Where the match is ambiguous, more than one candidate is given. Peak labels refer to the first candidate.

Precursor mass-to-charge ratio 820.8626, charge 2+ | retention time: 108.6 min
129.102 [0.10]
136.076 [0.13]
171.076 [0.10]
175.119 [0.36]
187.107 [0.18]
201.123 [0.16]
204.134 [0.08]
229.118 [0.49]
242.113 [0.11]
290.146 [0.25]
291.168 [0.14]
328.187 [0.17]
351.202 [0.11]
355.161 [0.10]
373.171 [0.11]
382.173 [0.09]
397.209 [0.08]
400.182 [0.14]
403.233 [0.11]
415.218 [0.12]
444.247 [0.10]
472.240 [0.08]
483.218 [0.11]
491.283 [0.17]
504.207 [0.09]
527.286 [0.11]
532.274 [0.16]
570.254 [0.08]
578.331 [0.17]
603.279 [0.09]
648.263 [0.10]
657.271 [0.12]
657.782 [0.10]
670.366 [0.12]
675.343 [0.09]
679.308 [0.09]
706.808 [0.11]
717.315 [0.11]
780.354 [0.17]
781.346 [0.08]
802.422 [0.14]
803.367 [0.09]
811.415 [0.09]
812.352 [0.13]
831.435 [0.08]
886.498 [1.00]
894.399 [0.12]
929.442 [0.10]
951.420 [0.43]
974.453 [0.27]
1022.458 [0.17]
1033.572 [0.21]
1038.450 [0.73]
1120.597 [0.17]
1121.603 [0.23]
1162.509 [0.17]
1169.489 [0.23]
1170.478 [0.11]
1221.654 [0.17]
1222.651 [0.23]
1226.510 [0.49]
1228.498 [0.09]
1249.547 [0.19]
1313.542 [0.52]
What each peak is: y1 = 175.119, y2 = 290.146, y3 = 403.233, y4 = 532.274, y5 = 679.308, y6 = 780.354, y7 = 894.399, y8 = 951.420, y9 = 1038.450, y10 = 1169.489, y11 = 1226.510, y12 = 1313.542, y12^2 = 657.271, y13^2 = 706.808, b2 = 229.118, b3 = 328.187, b4 = 415.218, b5 = 472.240, b6 = 603.279, y9-CH4SO = 974.453, y11-CH4SO = 1162.509, y12-CH4SO = 1249.547, b4-H2O = 397.209, a2 = 201.123, a5 = 444.247, precursor-NH3^2 = 812.352, int VS = 187.107
Top hit: LDVSGMSGNTM(ox)EIDR (secure, 99%)
Molecular formula: C64H109N19O27S2 | Calculated mass: 1639.7182 Da | Bonds covered: 13 of 14 | Observed mass: 1639.711 Da

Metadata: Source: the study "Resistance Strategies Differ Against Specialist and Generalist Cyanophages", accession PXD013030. The sample: organism: Synechococcus; treatment: cyanophage infection. Enzyme used for proteolysis: trypsin. Instrument: Q Exactive; fragmentation: HCD.